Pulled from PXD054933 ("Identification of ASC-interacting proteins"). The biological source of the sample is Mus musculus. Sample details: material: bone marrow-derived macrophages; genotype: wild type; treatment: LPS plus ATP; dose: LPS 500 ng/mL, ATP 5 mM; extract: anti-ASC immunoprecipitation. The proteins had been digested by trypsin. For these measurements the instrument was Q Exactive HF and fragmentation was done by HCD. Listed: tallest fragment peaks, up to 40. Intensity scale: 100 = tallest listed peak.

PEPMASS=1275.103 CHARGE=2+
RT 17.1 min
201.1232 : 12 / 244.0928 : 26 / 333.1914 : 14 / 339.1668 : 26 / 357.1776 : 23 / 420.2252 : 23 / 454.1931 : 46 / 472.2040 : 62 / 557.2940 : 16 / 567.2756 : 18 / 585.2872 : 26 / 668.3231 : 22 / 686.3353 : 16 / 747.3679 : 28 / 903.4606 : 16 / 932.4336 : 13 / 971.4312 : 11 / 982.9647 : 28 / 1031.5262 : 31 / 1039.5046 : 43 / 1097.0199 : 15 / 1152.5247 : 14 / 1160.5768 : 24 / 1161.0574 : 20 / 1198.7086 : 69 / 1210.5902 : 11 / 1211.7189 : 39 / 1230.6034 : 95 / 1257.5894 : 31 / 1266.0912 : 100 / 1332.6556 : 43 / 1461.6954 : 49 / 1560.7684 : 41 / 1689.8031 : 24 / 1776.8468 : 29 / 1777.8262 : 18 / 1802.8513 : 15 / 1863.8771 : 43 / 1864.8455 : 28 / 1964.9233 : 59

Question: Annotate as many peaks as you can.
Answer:
y2 +WK	333.1914
y3 +S	420.2252
y6 +PTE	747.3679
y7 +R	903.4606
y8 +Q	1031.5262
y9 +E	1160.5768
y11 +TA	1332.6556
y12 +E	1461.6954
y13 +V	1560.7684
y14 +E	1689.8031
y15 +S	1776.8468
y16 +S	1863.8771
y16^2	932.4336
y17 +T	1964.9233
y17^2	982.9647
y18^2 +I	1039.5046
y19^2 +D	1097.0199
y20^2 +Q	1161.0574
y21^2 +V	1210.5902
b3 +EVQ	357.1776
b4 +D	472.2040
b5 +I	585.2872
b6 +T	686.3353
b16	1802.8513
y20-NH3^2	1152.5247
b3-H2O	339.1668
b4-H2O	454.1931
b5-H2O	567.2756
b6-H2O	668.3231
b9-H2O	971.4312
a2	201.1232
a5	557.2940
precursor-H2O^2	1266.0912
internal QD	244.0928

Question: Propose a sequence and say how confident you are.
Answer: EVQDITSSEVETAEQRPTESWK
Conf.: confident, 99%
Could also be: none